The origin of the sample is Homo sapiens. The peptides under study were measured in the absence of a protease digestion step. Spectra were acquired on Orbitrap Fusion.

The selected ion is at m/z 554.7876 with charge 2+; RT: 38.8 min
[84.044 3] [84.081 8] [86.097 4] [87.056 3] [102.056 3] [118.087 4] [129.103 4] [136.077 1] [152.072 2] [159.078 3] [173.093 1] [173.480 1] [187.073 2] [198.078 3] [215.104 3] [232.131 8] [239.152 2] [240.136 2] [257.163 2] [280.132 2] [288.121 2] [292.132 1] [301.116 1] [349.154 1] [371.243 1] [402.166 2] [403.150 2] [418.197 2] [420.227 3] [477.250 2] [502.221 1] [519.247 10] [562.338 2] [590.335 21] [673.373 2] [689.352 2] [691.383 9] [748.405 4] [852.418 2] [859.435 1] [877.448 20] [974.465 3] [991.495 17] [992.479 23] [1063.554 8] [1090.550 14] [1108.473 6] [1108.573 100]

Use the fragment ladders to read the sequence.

The precursor appears at m/z 554.7876 with charge 2+; its neutral mass is 1107.561 Da.

For the y series, read from the C-terminus and start from water plus a proton (19.018):
y1 118.087: +99.069 = V
y2 232.131: +114.044 = N
y? 418.197: +186.066 = a gap that fits W, or A + D, or E + G (order open)
y? 519.247: +101.050 = T
y? 689.352: +170.105 = a gap that fits A + V, or G + L/I (order open)
y? 852.418: +163.066 = Y
Whole peptide (MH+) minus the last y ion: 256.15 = a gap that fits K + Q (order open)

b ions read from the N-terminal end; the starting point is a proton (1.007):
b2 257.163: +256.156 = a gap that fits K + Q (order open)
b3 420.227: +163.064 = Y
b4 477.250: +57.023 = G
b5 590.335: +113.085 = L/I
b6 691.383: +101.048 = T
b7 748.405: +57.022 = G
b8 877.448: +129.043 = E
b9 991.495: +114.047 = N
End of the b ladder to MH+ - H2O: 99.06 = V

What the steps support is <256.156>YGLTGENV; they leave the rest open. Leu and Ile weigh the same, so both are written L.

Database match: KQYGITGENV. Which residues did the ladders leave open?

The gap of 256.156 is KQ, calculated 256.154.
The whole peptide comes to 1107.556 Da, against 1107.561 measured.

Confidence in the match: 99%
Identified fragments: E-H2O immonium (84.044); K-NH3 immonium (84.081); L/I immonium (86.097); N immonium (87.056); E immonium (102.056); y1 (118.087); Y immonium (136.077); y2-NH3 (215.104); y2 (232.131); b2-H2O (239.152); b2-NH3 (240.136); b2 (257.163); int TGE (288.121); int GEN (301.116); int QYG (349.154); int TGEN (402.166); y4 (418.197); b3 (420.227); b4 (477.250); y5-NH3 (502.221); y5 (519.247); a5 (562.338); b5 (590.335); b6-H2O (673.373); y7 (689.352); b6 (691.383); b7 (748.405); y8 (852.418); b8-H2O (859.435); b8 (877.448); b9-NH3 (974.465); b9 (991.495); parent (1108.573)